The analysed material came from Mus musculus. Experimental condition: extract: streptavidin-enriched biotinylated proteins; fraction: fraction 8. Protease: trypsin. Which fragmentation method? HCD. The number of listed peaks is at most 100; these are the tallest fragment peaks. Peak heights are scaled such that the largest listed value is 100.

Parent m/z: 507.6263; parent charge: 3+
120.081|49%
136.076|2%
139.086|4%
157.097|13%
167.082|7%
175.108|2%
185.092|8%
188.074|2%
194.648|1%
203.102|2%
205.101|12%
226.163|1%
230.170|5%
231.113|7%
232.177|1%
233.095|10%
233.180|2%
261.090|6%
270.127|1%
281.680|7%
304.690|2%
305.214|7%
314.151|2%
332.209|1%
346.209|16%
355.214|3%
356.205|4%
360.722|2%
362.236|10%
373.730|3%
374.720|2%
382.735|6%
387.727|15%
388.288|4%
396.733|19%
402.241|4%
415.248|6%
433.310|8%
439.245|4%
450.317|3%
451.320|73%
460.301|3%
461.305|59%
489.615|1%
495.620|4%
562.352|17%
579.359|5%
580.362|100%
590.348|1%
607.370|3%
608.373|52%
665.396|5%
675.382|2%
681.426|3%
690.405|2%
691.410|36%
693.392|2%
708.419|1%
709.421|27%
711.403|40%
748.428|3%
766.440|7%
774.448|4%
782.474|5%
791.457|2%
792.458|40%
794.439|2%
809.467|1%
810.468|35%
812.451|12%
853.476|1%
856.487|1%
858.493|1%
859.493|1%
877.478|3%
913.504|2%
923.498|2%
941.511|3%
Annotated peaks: 451.320 is y1 | 226.163 is y1 2+ | 580.362 is y2 | 711.403 is y3 | 356.205 is y3 2+ | 812.451 is y4 | 913.504 is y5 | 362.236 is b1 | 461.305 is b2 | 608.373 is b3 | 709.421 is b4 | 810.468 is b5 | 941.511 is b6 | 562.352 is y2-H2O | 281.680 is y2-H2O 2+ | 693.392 is y3-H2O | 794.439 is y4-H2O | 691.410 is b4-H2O | 792.458 is b5-H2O | 923.498 is b6-H2O | 433.310 is a2 | 681.426 is a4 | 782.474 is a5 | 175.108 is int TT-CO | 185.092 is int TT-H2O | 203.102 is int TT | 205.101 is int TM-CO | 233.095 is int TM | 261.090 is int ME | 120.081 is imm(F) | 305.214 is tag ion
Rank 1: (+304.21)-GVFTTMEK(+304.21), probability 0.99
Mods: a TMTpro tag on the N-terminus and a TMTpro tag on K8
Molecular formula: C56[13C]14H115N11[15N]4O19S
Precursor error: +0.3 ppm
Explained intensity: 77%
Bonds covered: 7 of 7
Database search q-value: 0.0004
Peptide ends: one end was not made by the enzyme
Order not shown by the fragments: none